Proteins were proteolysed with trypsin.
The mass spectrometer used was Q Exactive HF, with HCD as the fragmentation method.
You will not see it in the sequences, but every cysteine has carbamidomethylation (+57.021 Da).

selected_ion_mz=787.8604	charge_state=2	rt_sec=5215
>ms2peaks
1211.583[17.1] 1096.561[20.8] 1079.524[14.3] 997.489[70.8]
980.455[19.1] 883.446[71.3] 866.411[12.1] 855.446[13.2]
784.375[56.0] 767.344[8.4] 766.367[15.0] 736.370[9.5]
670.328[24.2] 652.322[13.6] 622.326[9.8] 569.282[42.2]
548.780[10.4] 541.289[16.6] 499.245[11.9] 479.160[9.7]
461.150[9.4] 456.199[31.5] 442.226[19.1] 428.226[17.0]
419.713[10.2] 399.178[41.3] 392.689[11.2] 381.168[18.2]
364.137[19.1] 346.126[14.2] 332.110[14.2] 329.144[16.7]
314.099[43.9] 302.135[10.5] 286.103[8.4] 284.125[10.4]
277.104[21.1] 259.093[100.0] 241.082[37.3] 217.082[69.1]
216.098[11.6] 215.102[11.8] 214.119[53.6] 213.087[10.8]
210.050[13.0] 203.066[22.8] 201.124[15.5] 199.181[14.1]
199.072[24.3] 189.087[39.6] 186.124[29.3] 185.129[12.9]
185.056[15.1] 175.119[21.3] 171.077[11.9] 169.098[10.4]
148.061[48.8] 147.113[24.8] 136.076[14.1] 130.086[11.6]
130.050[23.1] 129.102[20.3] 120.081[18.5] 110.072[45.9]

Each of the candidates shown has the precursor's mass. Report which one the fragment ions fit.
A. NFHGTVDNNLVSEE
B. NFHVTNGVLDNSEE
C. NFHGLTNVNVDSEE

C

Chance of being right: 0.99
Explained peaks: y(2)-H2O = 259.093; b(8) = 883.446; b(9) = 997.489; internal-SE = 217.082; b(7) = 784.375; internal-NV = 214.119; y(1) = 148.061; H immonium = 110.072; internal-DSE-H2O = 314.099; b(5) = 569.282; b(3) = 399.178; internal-SE-CO = 189.087; b(4) = 456.199; internal-NV-CO = 186.124; internal-SE-H2O = 199.072; b(6) = 670.328; y(1)-H2O = 130.050; internal-DS = 203.066; y(2) = 277.104; b(10) = 1096.561; b(9)-NH3 = 980.455; y(3) = 364.137; b(8)²⁺ = 442.226; F immonium = 120.081; b(3)-H2O = 381.168; b(11) = 1211.583; internal-NVD = 329.144; a(5) = 541.289; internal-DS-H2O = 185.056; b(7)-H2O = 766.367; b(10)-NH3 = 1079.524; y(3)-H2O = 346.126; internal-DSE = 332.110; b(6)-H2O = 652.322; a(8) = 855.446; b(8)-NH3 = 866.411; b(9)²⁺ = 499.245; internal-VD = 215.102; internal-TN = 216.098; b(7)²⁺ = 392.689; internal-VDS = 302.135; b(10)²⁺ = 548.780; internal-VDS-H2O = 284.125; y(4) = 479.160; y(4)-H2O = 461.150; b(7)-NH3 = 767.344